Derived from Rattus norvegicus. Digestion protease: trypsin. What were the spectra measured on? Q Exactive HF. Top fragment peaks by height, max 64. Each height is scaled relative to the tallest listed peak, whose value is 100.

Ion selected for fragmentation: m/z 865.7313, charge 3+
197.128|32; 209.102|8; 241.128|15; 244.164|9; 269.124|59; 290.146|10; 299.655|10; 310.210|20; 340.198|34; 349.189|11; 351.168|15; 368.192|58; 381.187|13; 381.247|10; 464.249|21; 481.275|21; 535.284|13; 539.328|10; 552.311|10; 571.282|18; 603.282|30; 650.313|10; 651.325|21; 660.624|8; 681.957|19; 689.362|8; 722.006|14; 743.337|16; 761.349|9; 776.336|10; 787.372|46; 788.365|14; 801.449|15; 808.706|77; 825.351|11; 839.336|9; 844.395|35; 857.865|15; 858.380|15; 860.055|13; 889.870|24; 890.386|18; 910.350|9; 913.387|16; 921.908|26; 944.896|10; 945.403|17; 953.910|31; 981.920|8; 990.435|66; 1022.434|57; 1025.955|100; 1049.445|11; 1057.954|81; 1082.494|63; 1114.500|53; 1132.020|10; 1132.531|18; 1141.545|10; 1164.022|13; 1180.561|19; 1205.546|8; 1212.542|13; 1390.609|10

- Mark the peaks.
  290.146 (y2 +DR) | 381.187 (y6^2) | 1205.546 (y10) | 603.282 (y10^2) | 825.351 (y14^2) | 889.870 (y15^2 +E) | 953.910 (y16^2 +Q) | 1022.434 (y17^2 +H) | 1057.954 (y18^2 +A) | 1114.500 (y19^2 +I) | 1164.022 (y20^2 +V) | 1212.542 (y21^2 +P) | 808.706 (y21^3) | 269.124 (b3 +GNP) | 368.192 (b4 +V) | 481.275 (b5 +I) | 552.311 (b6 +A) | 689.362 (b7 +H) | 1390.609 (b13) | 349.189 (y6-64^2) | 571.282 (y10-64^2) | 921.908 (y16-64^2) | 945.403 (y16-17^2) | 990.435 (y17-64^2) | 1025.955 (y18-64^2) | 1049.445 (y18-17^2) | 1082.494 (y19-64^2) | 1180.561 (y21-64^2) | 351.168 (b4-17) | 464.249 (b5-17) | 535.284 (b6-17) | 844.395 (b16-18^2) | 944.896 (b18-17^2) | 241.128 (a3) | 340.198 (a4) | 860.055 (precursor-17^3) | 197.128 (PV internal) | 209.102 (AH internal) | 310.210 (PVI internal) | 381.247 (PVIA internal)

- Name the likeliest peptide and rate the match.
  GNPVIAHQEEAEDVSEEAPM(+15.99)RDR, probability 99%